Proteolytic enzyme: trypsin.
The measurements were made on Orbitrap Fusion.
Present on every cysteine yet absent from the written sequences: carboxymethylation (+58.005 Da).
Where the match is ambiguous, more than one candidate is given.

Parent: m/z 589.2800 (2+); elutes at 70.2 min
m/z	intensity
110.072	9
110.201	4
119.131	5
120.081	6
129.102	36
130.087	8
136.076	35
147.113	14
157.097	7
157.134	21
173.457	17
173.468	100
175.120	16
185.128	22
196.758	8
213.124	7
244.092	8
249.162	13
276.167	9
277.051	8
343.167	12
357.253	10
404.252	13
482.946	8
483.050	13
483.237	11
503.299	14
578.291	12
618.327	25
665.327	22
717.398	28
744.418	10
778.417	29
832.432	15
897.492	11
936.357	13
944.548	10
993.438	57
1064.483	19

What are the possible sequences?
1. LACDVDQVTR | firm

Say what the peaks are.
- y_8, 993.438
- y_6, 717.398
- y_5, 618.327
- b_2, 185.128
- a_2, 157.134
- y_9, 1064.483
- y_1, 175.120
- y_7, 832.432
- y_4, 503.299
- internal-VDQ, 343.167
- y_2, 276.167